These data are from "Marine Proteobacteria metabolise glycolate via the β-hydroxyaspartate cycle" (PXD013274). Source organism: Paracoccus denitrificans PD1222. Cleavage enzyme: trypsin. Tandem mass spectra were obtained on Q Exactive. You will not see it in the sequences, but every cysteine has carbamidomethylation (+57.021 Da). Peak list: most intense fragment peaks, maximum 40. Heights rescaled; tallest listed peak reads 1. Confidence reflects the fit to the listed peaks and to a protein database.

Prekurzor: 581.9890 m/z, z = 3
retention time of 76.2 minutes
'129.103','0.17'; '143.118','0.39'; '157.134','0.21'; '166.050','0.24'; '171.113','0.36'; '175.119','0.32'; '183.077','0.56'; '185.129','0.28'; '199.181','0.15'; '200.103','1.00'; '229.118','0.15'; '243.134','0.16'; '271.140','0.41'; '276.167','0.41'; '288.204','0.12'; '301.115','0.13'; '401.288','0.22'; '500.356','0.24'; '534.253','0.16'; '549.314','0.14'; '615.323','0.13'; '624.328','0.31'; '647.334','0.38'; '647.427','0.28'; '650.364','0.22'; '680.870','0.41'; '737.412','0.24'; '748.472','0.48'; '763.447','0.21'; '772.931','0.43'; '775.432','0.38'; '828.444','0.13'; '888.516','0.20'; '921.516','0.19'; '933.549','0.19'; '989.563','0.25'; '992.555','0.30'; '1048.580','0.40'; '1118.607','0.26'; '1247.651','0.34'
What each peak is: 175.119 [y1 +R] | 276.167 [y2 +T] | 534.253 [y4 +EE] | 647.334 [y5 +L] | 775.432 [y6 +K] | 888.516 [y7 +L] | 989.563 [y8 +T] | 1118.607 [y9 +E] | 1247.651 [y10 +E] | 624.328 [y10++] | 680.870 [y11++ +I] | 737.412 [y12++ +L] | 772.931 [y13++ +A] | 200.103 [b2 +AQ] | 271.140 [b3 +A] | 549.314 [b10++] | 615.323 [y10-H2O++] | 828.444 [y14-NH3++] | 183.077 [b2-NH3] | 157.134 [internal-AL-CO] | 185.129 [internal-AL] | 243.134 [internal-IE]
What it could be:
1) AQALIEETLKLEETR, 99%
Elemental formula: C75H130N20O27
Calculated mass: 1742.9414 Da
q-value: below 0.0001
Protein: Alanine--tRNA ligase (alaS, A1AZL6)
Taxon: Paracoccus denitrificans
Precursor neutral mass: 1742.945 Da
Probably co-isolated: LDGQTFVIIR (2+), giving 229.118 [b2] | 288.204 [y2] | 401.288 [y3] | 500.356 [y4] | 647.427 [y5] | 748.472 [y6] | 933.549 [y8] | 1048.580 [y9]